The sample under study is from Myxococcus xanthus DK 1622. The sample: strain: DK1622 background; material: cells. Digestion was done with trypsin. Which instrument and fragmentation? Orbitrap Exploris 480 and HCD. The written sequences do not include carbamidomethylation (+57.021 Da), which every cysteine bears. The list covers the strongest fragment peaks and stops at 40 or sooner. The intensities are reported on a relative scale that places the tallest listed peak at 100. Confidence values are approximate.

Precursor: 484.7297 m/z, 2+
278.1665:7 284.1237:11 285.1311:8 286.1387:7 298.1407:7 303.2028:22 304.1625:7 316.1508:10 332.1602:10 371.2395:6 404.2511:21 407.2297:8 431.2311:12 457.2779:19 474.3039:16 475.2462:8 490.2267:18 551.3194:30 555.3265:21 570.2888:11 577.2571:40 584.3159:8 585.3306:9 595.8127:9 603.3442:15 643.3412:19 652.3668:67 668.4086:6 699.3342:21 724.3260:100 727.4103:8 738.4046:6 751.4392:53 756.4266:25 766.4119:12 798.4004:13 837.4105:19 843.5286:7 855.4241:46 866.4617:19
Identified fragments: y2 +ER = 304.1625; y4 +GE = 490.2267; y5 +S = 577.2571; y6 +F = 724.3260; y7 +L = 837.4105
Peptide call: MLFSGEER [99%]
Calculated mass: 967.4433 Da
Intensity explained: 24%
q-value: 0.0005
Protein's organism: Myxococcus xanthus
Measured neutral mass: 967.445 Da
Probable second peptide in the scan: TDVTFTVGK (2+), giving y3 = 303.2028; b3 = 316.1508; y4 = 404.2511; y5 = 551.3194; y6 = 652.3668; y7 = 751.4392; y8 = 866.4617